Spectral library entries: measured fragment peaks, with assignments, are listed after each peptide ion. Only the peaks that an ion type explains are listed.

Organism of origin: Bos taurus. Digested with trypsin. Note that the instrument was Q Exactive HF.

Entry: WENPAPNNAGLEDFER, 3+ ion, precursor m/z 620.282
159.092   325 "imm. W"; 175.119   726 "y1"; 283.140   141 "int NPA"; 326.145   235 "int PNN"; 430.171   185 "b3"; 451.228   273 "y3"; 566.256   331 "y4"; 598.263   295 "b5"; 677.289   138 "y5-H2O"; 695.303   761 "b6"
808.378   182 "y6"; 865.401   999 "y7"
Conf.: almost certain

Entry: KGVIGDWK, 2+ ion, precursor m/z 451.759
72.081   271 "imm. V"; 84.081   999 "imm. K-NH3"; 86.097   965 "imm. L/I"; 88.040   46 "imm. D"; 101.108   108 "a1"; 129.102   703 "y1-H2O"; 130.087   129 "y1-NH3"; 147.113   280 "y1"; 159.091   98 "imm. W"; 169.097   95 "b2-NH3"
268.166   70 "b3-NH3"; 285.192   52 "b3"; 286.139   50 "int IGD"; 316.165   117 "y2-NH3"; 333.192   733 "y2"; 378.704   342 "b7²⁺"; 443.245   140 "precursor-NH3²⁺"; 505.239   72 "y4"; 553.298   77 "b6-NH3"; 570.325   346 "b6"
618.321   91 "y5"; 756.400   85 "b7"; 774.413   216 "y7"
Conf.: almost certain

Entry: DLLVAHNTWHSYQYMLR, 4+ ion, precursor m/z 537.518
175.119   66 "y1"; 185.165   202 "int LV-CO"; 201.123   999 "a2"; 209.103   107 "int AH"; 213.160   89 "int LV"; 229.118   185 "b2"; 288.202   41 "y2"; 419.242   56 "y3"; 462.218   59 "y10³⁺"; 540.250   86 "y8-H2O²⁺"
545.918   165 "y12³⁺"; 549.262   87 "y8²⁺"; 569.600   96 "y13³⁺"; 582.303   149 "y4"; 602.621   60 "y14³⁺"; 640.316   67 "y15³⁺"; 640.651   108 "y15³⁺ iso1"; 642.309   35 "y9²⁺"; 693.333   47 "y5-NH3"; 710.366   122 "y5"
741.340   57 "y11-NH3²⁺"; 749.845   122 "y11²⁺"; 818.376   78 "y12²⁺"; 818.876   100 "y12²⁺ iso1"; 845.387   46 "y13-NH3²⁺"; 853.892   139 "y13²⁺"; 873.428   128 "y6"; 960.458   259 "y7"; 1097.517   90 "y8"
Conf.: almost certain